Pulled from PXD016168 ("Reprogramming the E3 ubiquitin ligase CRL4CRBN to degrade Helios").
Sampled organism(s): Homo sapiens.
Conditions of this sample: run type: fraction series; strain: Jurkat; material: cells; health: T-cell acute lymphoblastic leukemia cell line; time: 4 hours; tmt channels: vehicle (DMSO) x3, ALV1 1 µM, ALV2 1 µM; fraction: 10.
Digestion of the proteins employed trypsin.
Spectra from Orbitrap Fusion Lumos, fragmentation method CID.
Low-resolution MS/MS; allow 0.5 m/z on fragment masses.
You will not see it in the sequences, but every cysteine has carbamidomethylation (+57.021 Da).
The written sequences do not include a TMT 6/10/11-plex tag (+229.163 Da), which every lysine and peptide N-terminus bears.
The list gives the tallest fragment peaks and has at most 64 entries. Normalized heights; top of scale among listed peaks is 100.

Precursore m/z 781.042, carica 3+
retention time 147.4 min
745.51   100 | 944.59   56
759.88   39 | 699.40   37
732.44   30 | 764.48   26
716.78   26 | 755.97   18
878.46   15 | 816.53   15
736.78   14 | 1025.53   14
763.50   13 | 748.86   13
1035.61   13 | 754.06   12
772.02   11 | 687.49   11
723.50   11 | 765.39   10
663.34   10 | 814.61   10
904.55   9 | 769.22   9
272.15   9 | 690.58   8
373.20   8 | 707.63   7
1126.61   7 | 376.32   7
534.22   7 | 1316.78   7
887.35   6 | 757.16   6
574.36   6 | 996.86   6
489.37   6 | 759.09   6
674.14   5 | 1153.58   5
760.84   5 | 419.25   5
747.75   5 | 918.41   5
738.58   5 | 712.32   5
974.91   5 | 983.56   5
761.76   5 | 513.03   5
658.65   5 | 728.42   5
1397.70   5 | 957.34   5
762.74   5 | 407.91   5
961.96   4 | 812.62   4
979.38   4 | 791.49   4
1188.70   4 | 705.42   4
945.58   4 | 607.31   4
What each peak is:
ion	m/z
y2 +PR	272.15
y3 +M(ox)	419.25
y4 +D	534.22
y5 +E	663.34
y6 +Q	791.49
y7 +S	878.46
y8 +F	1025.53
y9 +Q	1153.58
y11 +PF	1397.70
y11++	699.40
y12++ +Q	763.50
b3 +CLA	574.36
b4 +L	687.49
b5 +E	816.53
b6 +Q	944.59
b8 +PF	1188.70
b9 +Q	1316.78
b10++ +F	732.44
b13++ +SQE	904.55
b14++ +D	961.96
b15++ +M(ox)	1035.61
y11-H2O++	690.58
b10-H2O++	723.50
b6 M+1	945.58
Best match: CLALEQPFQFSQEDM(ox)PR
Conf.: 0.99
Elemental formula: C99[13C]4H158N25[15N]O32S2 | Calculated mass: 2340.1081 Da | Share of listed intensity explained: 41% | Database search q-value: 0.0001 | Taxon: Homo sapiens | Precursor neutral mass: 2340.104 Da | Residues whose order the peaks leave open: C1-A3, P7-F8, P16-R17